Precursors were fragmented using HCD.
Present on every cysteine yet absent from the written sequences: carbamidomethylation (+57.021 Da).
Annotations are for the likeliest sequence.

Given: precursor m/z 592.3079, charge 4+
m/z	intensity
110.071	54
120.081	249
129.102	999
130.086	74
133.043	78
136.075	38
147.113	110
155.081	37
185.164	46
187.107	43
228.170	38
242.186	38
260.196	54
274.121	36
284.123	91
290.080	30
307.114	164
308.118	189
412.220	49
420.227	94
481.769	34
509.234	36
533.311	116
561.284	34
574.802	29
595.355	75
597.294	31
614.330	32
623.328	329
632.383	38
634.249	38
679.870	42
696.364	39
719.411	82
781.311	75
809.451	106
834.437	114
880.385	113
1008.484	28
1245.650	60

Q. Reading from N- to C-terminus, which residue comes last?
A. K = lysine.

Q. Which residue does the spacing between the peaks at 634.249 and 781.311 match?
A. The separation is 147.062, consistent with phenylalanine (F) at residue mass 147.068.

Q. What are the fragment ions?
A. 120.081: F immonium, 129.102: y1-H2O, 130.086: y1-NH3, 133.043: C(cam) immonium, 147.113: y1, 155.081: PG internal, 187.107: SV internal, 228.170: VK internal, 242.186: y2-H2O, 260.196: y2, 274.121: IC internal, 284.123: PGE internal, 290.080: CE internal, 412.220: PGEK internal, 420.227: y3, 481.769: y8(2+), 533.311: y4, 561.284: b9(2+), 574.802: y10(2+), 623.328: y11(2+), 632.383: y5, 634.249: b5, 679.870: y12(2+), 719.411: y6, 781.311: b6, 834.437: y7, 880.385: b7, 1008.484: b8, 1245.650: y11

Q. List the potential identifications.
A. KCEESFVKIPGEKDSVICLK [99%]

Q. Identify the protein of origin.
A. Complement decay-accelerating factor (CD55, P08174), residues 64 to 83.

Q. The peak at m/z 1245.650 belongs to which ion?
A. m/z 1245.650 is y11: the last 11 residues (PGEKDSVICLK), charge 1+.